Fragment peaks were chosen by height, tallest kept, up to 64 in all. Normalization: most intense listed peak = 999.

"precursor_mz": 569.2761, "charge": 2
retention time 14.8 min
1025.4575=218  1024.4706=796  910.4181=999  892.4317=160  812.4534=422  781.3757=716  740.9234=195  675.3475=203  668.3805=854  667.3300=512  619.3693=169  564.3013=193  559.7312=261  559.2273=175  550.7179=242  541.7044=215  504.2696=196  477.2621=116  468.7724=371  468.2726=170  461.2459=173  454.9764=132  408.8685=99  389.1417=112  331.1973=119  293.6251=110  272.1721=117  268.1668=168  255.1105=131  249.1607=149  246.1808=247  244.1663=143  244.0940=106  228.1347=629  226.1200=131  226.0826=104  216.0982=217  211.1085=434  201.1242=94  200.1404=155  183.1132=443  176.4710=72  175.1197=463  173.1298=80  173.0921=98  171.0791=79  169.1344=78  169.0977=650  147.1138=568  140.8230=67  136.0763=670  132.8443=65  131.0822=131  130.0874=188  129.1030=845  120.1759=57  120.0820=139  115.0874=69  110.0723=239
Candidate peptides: {"LNENYEEVK": "99%"}
Formula: C49H76N12O19; Theoretical neutral mass: 1136.5350 Da; Precursor mass error: +2.4 ppm; Share of listed intensity explained: 44%; Backbone bonds with an ion: 7 of 8; Protein match: Centromere-associated protein E (CENPE, Q02224); Taxon: Homo sapiens; Order not fixed by the main ion series: none
Explained peaks:
1025.4575=218 [n/a]  1024.4706=796 [y(8)]  910.4181=999 [y(7)]  892.4317=160 [n/a]  812.4534=422 [n/a]  781.3757=716 [y(6)]  740.9234=195 [n/a]  675.3475=203 [n/a]  668.3805=854 [n/a]  667.3300=512 [y(5)]  619.3693=169 [n/a]  564.3013=193 [n/a]  559.7312=261 [n/a]  559.2273=175 [n/a]  550.7179=242 [n/a]  541.7044=215 [n/a]  504.2696=196 [y(4)]  477.2621=116 [n/a]  468.7724=371 [n/a]  468.2726=170 [n/a]  461.2459=173 [n/a]  454.9764=132 [n/a]  408.8685=99 [n/a]  389.1417=112 [n/a]  331.1973=119 [n/a]  293.6251=110 [n/a]  272.1721=117 [n/a]  268.1668=168 [n/a]  255.1105=131 [n/a]  249.1607=149 [n/a]  246.1808=247 [y(2)]  244.1663=143 [n/a]  244.0940=106 [n/a]  228.1347=629 [b(2)]  226.1200=131 [n/a]  226.0826=104 [n/a]  216.0982=217 [n/a]  211.1085=434 [b(2)-NH3]  201.1242=94 [n/a]  200.1404=155 [a(2)]  183.1132=443 [n/a]  176.4710=72 [n/a]  175.1197=463 [n/a]  173.1298=80 [n/a]  173.0921=98 [n/a]  171.0791=79 [n/a]  169.1344=78 [n/a]  169.0977=650 [n/a]  147.1138=568 [y(1)]  140.8230=67 [n/a]  136.0763=670 [immonium Y]  132.8443=65 [n/a]  131.0822=131 [n/a]  130.0874=188 [y(1)-NH3]  129.1030=845 [y(1)-H2O]  120.1759=57 [n/a]  120.0820=139 [n/a]  115.0874=69 [n/a]  110.0723=239 [n/a]

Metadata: Sample source (organism): Homo sapiens. Digestion protease: trypsin. Dissociation method: HCD.